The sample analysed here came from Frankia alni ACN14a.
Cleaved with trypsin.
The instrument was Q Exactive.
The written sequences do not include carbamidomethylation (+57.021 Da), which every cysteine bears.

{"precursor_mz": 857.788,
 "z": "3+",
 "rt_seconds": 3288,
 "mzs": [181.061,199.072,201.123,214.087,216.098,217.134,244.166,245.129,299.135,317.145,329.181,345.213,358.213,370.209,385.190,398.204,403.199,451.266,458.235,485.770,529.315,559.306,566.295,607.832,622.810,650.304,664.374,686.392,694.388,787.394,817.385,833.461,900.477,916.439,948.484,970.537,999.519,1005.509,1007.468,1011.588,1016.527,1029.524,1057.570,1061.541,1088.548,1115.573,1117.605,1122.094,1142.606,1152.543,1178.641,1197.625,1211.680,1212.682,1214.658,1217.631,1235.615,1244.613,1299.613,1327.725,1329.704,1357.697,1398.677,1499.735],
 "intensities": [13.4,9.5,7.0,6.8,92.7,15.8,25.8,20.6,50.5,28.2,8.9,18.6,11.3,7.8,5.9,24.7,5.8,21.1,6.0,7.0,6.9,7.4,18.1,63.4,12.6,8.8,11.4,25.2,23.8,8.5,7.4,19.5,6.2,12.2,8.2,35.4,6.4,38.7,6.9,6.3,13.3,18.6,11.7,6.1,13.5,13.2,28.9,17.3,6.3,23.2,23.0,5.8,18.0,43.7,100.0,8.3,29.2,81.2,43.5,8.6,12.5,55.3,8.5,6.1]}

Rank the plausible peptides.
SQIESIRDSVELPFLYKDLYR 99%

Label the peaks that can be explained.
451.27 -> y3, 566.30 -> y4, 694.39 -> y5, 970.54 -> y7, 485.77 -> y7++, 1117.61 -> y8, 559.31 -> y8++, 1214.66 -> y9, 607.83 -> y9++, 664.37 -> y10++, 1057.57 -> y17++, 1122.09 -> y18++, 1178.64 -> y19++, 216.10 -> b2, 329.18 -> b3, 1115.57 -> b10, 1244.61 -> b11, 622.81 -> b11++, 1357.70 -> b12, 1197.63 -> y9-NH3, 199.07 -> b2-NH3, 1329.70 -> a12, 201.12 -> int(SI), 217.13 -> int(PF-CO), 245.13 -> int(PF), 358.21 -> int(LPF), 458.24 -> int(RDSV)
Likely interfering peptide: SQTVFMGDFPLM(+15.99)TPK (2+, m/z 857.91): 244.17 -> y2, 317.15 -> b3, 345.21 -> y3, 1152.54 -> y10, 1299.61 -> y11, 1398.68 -> y12, 1499.74 -> y13